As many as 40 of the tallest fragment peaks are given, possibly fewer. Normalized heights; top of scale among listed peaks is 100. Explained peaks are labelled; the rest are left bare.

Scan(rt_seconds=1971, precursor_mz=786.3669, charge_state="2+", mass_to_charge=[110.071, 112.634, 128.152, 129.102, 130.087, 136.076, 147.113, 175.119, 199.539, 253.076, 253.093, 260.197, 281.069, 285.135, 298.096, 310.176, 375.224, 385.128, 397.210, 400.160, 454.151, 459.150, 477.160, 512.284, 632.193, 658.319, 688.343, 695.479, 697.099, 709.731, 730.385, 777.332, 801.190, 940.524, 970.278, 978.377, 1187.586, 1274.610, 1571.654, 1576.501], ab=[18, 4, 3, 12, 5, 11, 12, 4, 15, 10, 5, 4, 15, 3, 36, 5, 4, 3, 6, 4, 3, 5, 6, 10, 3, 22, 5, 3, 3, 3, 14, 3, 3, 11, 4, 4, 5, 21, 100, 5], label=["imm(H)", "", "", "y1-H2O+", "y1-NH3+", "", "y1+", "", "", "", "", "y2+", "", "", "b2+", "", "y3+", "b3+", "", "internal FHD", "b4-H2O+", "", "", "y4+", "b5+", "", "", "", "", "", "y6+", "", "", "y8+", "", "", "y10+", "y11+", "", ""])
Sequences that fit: {"C[Carbamidomethyl]HSSC[Carbamidomethyl]PIAFHDLK": 0.90}
Modifications: carbamidomethylation on C1 and carbamidomethylation on C5
Formula: C67H102N20O20S2
Calculated monoisotopic mass: 1570.7021 Da
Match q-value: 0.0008
Protein: Putative actin-depolymerizing factor (G4VGX1)
Location: 7-19
Precursor neutral mass: 1570.719 Da
Stretches of unproven order: C1-H2, S4-C5, P6-I7, A8-F9

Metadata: Origin (species): Schistosoma mansoni. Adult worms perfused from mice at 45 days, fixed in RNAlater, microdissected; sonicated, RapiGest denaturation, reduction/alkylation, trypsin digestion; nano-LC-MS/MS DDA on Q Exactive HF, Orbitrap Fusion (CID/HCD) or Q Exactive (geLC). Recorded for this sample: material: esophageal fragment; time: adult, 45 days after mouse infection. Enzyme used for proteolysis: trypsin.